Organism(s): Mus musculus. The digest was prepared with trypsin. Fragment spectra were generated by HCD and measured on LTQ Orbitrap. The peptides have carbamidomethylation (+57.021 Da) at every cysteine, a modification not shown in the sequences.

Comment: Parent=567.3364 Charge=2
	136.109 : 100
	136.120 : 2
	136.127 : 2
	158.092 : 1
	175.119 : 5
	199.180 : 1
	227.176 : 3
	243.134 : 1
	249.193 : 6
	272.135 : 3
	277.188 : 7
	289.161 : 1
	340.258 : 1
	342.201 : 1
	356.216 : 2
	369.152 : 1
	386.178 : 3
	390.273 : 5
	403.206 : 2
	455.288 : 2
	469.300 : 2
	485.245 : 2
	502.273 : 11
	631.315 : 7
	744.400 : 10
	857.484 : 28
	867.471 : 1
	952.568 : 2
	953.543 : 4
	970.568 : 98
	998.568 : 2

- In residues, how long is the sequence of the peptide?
  Length: 9 residues.

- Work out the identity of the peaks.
  175.119	y1
289.161	y2
403.206	y3
502.273	y4
631.315	y5
744.400	y6
857.484	y7
970.568	y8
277.188	b2
390.273	b3
158.092	y1-NH3
272.135	y2-NH3
386.178	y3-NH3
485.245	y4-NH3
953.543	y8-NH3
136.109	a1
249.193	a2
199.180	int(IL-CO)
227.176	int(IL)
243.134	int(LE)
340.258	int(ILL)
342.201	int(LEV)
356.216	int(LLE)
455.288	int(LLEV)
469.300	int(ILLE)

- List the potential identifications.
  {"(+32.06)-MILLEVNNR": "highly likely"}

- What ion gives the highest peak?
  Ion: a1. m/z: 136.109. Corresponds to the first residue (M), charge 1+, minus CO.

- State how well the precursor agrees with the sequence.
  Calculated m/z 567.3361 implies an error of +0.6 ppm.

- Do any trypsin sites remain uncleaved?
  It has none.

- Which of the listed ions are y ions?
  y1, y2, y3, y4, y5, y6, y7 and y8.